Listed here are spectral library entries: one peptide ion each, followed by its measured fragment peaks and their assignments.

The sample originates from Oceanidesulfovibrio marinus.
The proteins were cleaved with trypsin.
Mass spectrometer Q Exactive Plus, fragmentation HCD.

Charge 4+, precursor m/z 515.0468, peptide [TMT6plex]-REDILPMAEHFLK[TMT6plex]
102.0553	7	imm. E
110.0715	100	imm. H
120.0809	25	imm. F
169.1336	3	?
175.1189	4	?
229.1002	4	int. PM
230.1700	13	whole tag
233.1647	4	?
248.1803	6	?
257.1391	3	int. HF-CO
267.1086	3	int. EH
267.1651	3	?
279.6814	5	?
285.1343	4	int. HF
300.1373	4	int. PMA
315.6735	46	b3²⁺
372.2156	6	b4²⁺
376.2750	42	y1
387.2466	13	y4²⁺
414.7603	3	?
428.7575	15	b5²⁺
429.1807	4	int. PMAE
465.2534	5	?
474.5847	27	b10³⁺
477.2835	10	b6²⁺
489.3592	60	y2
523.6056	3	b11³⁺
528.8077	4	?
542.8045	21	b7²⁺
564.3265	5	?
578.3226	28	b8²⁺
601.3334	11	y8²⁺
628.8467	11	?
636.4277	38	y3
642.8440	68	b9²⁺
697.3775	3	?
711.3734	6	b10²⁺
726.3981	3	b4-NH3
773.4868	4	y4
856.5088	6	b5
Reliability: firm

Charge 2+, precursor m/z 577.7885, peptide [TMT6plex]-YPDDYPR
112.0871	7	imm. R-NH3
115.0868	6	?
136.0757	14	imm. Y
158.0924	10	y1-NH3
175.1188	48	y1
176.1593	5	?
212.1392	5	?
220.2628	14	?
230.1700	52	whole tag
239.0945	5	?
248.1804	5	?
255.1449	31	y2-NH3
259.1396	5	?
272.1716	12	y2
274.1870	19	?
285.0090	6	?
299.0612	6	?
355.0694	18	?
365.2383	20	a1
367.2285	5	?
393.2329	45	b1
435.2345	100	y3
476.2821	5	?
545.3421	12	?
546.2874	18	?
550.2619	33	y4
568.2956	6	?
605.3127	32	b3
648.3547	5	?
677.3214	6	?
678.3173	11	?
720.3397	79	b4
762.3419	23	y6
818.3897	6	?
883.4027	13	b5
925.4042	5	?
995.4700	8	?
996.4568	21	?
997.4462	15	?
1000.4498	10	?
Reliability: firm

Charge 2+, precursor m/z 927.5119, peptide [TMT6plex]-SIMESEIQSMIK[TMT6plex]
103.0539	19	?
103.1095	17	?
120.0809	16	?
175.1187	14	?
213.0868	13	?
230.1699	80	whole tag
285.1075	17	?
297.1187	21	?
315.1292	29	?
317.2016	31	b1
324.1181	19	?
342.1285	17	?
376.2749	100	y1
430.2855	40	b2
453.1607	18	?
471.1713	73	?
489.3587	30	y2
561.3265	20	b3
584.2557	23	?
620.3986	14	y3
658.3165	40	?
690.3694	31	b4
707.4310	27	y4
711.3896	14	?
771.3984	14	?
835.4917	25	y5
906.4387	31	b6
918.5056	24	p-H2O²⁺
934.4614	30	?
948.5735	19	y6
1019.5266	23	b7
1033.5302	18	?
1147.5872	17	b8
1164.6486	18	y8
1294.6520	19	?
1424.7305	15	y10
1441.7117	16	?
1695.8848	15	?
1696.8833	24	?
1699.8936	18	?
Reliability: firm

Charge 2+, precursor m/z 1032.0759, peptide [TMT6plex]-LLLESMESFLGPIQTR
114.6719	13	?
114.7276	13	?
120.0808	9	imm. F
175.1188	19	y1
199.1075	18	?
227.1022	100	?
230.1699	42	whole tag
265.1539	14	?
315.2584	18	a1
326.1703	59	?
343.2536	54	b1
376.2749	24	?
456.3373	43	b2
491.2491	62	?
527.7892	12	?
569.4220	26	b3
614.3618	9	y5
616.1704	10	?
657.3775	15	?
671.3826	21	y6
698.4641	26	b4
785.4977	10	b5
872.4655	10	?
932.5351	11	?
1010.5503	12	?
1010.8866	16	?
1011.2193	16	?
1018.5676	15	y9
1023.0761	13	p-H2O²⁺
1036.5511	16	?
1045.5787	15	b7
1302.6370	23	?
1365.6812	19	y12
1392.7622	11	b10
1415.7191	24	?
1494.7235	18	y13
1528.8049	43	?
1607.8052	15	y14
1720.8932	17	y15
1906.0146	10	?
Reliability: firm